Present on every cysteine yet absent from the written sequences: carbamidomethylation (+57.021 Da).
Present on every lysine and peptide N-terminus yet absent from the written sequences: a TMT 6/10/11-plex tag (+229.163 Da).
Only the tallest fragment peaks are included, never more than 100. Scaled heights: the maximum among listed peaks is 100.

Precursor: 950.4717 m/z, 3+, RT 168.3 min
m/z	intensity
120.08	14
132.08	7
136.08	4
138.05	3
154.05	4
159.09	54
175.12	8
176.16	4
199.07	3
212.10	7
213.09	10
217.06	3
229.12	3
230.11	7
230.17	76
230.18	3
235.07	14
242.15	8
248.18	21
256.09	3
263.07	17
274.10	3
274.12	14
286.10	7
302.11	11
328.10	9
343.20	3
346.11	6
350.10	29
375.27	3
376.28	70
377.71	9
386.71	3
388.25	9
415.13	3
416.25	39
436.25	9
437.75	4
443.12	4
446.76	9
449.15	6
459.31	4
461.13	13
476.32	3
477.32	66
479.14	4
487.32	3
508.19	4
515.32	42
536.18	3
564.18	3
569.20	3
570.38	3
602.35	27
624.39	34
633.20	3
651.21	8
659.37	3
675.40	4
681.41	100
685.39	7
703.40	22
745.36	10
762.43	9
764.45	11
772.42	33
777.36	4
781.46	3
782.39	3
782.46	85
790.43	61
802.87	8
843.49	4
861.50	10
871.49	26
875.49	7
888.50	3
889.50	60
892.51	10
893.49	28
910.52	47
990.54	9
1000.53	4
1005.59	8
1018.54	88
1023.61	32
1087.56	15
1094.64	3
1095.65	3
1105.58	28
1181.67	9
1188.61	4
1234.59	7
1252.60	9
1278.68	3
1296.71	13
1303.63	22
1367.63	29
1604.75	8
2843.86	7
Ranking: {"WVSTSVESM(ox)DWDSAIQTGFTK": 0.99}
Formula: C121[13C]8H195N27[15N]2O41S
Explained intensity: 87%
Bond coverage: 20 of 20
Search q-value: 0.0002
Species: Homo sapiens
Observed mass: 2848.393 Da
Fragment ions:
| m/z | ion |
|---|---|
| 120.08 | immonium F |
| 159.09 | immonium W |
| 212.10 | int QT-18 |
| 217.06 | int SM(ox)-18 |
| 229.12 | int VE |
| 230.11 | int QT |
| 230.17 | whole tag |
| 235.07 | int SM(ox) |
| 242.15 | int IQ |
| 256.09 | int DSA-18 |
| 263.07 | int M(ox)D |
| 274.10 | int DSA |
| 274.12 | int DW-28 |
| 302.11 | int DW |
| 343.20 | int IQT |
| 350.10 | int SM(ox)D |
| 376.28 | y1 |
| 388.25 | a1 |
| 416.25 | b1 |
| 446.76 | y6-18(2+) |
| 449.15 | int M(ox)DW |
| 459.31 | y2-18 |
| 477.32 | y2 |
| 479.14 | int ESM(ox)D |
| 487.32 | a2 |
| 515.32 | b2 |
| 536.18 | int SM(ox)DW |
| 564.18 | int M(ox)DWD |
| 602.35 | b3 |
| 624.39 | y3 |
| 675.40 | a4 |
| 681.41 | y4 |
| 685.39 | b4-18 |
| 703.40 | b4 |
| 762.43 | a5 |
| 764.45 | y5-18 |
| 772.42 | b5-18 |
| 782.46 | y5 |
| 790.43 | b5 |
| 861.50 | a6 |
| 871.49 | b6-18 |
| 889.50 | b6 |
| 892.51 | y6-18 |
| 893.49 | y6-17 |
| 910.52 | y6 |
| 990.54 | a7 |
| 1000.53 | b7-18 |
| 1005.59 | y7-18 |
| 1018.54 | b7 |
| 1023.61 | y7 |
| 1087.56 | b8-18 |
| 1094.64 | y8 |
| 1095.65 | y8 13C |
| 1105.58 | b8 |
| 1181.67 | y9 |
| 1188.61 | b9-64 |
| 1234.59 | b9-18 |
| 1252.60 | b9 |
| 1278.68 | y10-18 |
| 1296.71 | y10 |
| 1303.63 | b10-64 |
| 1367.63 | b10 |
| 1604.75 | b12-64 |

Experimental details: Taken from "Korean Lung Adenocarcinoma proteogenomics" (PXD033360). Sample from Homo sapiens. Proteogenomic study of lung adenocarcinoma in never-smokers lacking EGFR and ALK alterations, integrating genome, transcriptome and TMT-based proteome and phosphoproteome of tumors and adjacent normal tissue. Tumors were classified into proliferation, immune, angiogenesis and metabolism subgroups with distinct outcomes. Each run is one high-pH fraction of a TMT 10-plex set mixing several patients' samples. Conditions of this sample: material: lung tissue; clinical group: never-smoker lung adenocarcinoma without EGFR or ALK alteration; extract: tryptic peptides, high-pH reversed-phase fraction, global proteome; fraction: 4. Proteins were proteolysed with trypsin. Fragmentation by HCD; spectra measured on Q Exactive.